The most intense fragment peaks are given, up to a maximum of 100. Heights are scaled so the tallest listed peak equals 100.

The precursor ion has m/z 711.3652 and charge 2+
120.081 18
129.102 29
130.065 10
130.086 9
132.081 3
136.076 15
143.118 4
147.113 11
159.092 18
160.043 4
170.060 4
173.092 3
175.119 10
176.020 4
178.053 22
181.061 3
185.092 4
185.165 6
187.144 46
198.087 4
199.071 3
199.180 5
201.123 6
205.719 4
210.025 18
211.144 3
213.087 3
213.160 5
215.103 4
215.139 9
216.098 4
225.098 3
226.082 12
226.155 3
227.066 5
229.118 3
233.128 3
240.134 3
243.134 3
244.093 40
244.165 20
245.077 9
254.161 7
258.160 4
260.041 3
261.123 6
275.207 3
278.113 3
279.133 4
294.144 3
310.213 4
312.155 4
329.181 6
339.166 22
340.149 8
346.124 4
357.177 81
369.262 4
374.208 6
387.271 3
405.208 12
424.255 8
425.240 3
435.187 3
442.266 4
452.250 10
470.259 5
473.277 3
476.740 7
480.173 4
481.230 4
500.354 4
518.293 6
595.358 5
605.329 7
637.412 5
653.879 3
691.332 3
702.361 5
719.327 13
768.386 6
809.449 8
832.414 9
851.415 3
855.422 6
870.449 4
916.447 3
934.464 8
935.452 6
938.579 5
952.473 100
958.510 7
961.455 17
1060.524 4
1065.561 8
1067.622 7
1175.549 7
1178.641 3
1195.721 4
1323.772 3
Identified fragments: 147.11: y1 +K | 405.21: y4 +GSN | 518.29: y5 +L | 605.33: y6 +S | 768.39: y7 +Y | 855.42: y8 +S | 952.47: y9 +P | 476.74: y9 2+ | 1065.56: y10 +I | 1178.64: y11 +L | 244.09: b2 +QD | 357.18: b3 +L | 470.26: b4 +I | 129.10: y1-H2O | 130.09: y1-NH3 | 934.46: y9-H2O | 935.45: y9-NH3 | 226.08: b2-H2O | 227.07: b2-NH3 | 339.17: b3-H2O | 340.15: b3-NH3 | 452.25: b4-H2O | 216.10: a2 | 329.18: a3 | 442.27: a4 | 702.36: prec-H2O 2+ | 185.09: PS internal | 201.12: SL internal | 211.14: IP internal | 229.12: DL internal | 435.19: PSYS internal | 136.08: immonium Y
Best candidate: QDLIPSYSLGSNK
Chance of being right: 0.99
Formula: C62H100N16O22
Calculated monoisotopic mass: 1420.7198 Da
Matched intensity: 50%
Bonds covered: 9 of 12
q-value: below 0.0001
From protein: Kinesin-like protein KIF13B (KIF13B, Q9NQT8)
Residues: 1393-1405
Organism: Homo sapiens
Residues the ladder does not order: Q1-D2, G10-N12

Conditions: Source species: Homo sapiens. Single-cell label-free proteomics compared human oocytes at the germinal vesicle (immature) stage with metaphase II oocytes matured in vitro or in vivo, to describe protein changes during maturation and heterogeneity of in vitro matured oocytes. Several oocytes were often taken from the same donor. Digestion protease: trypsin. The spectra come from Q Exactive HF, and fragmentation was by HCD.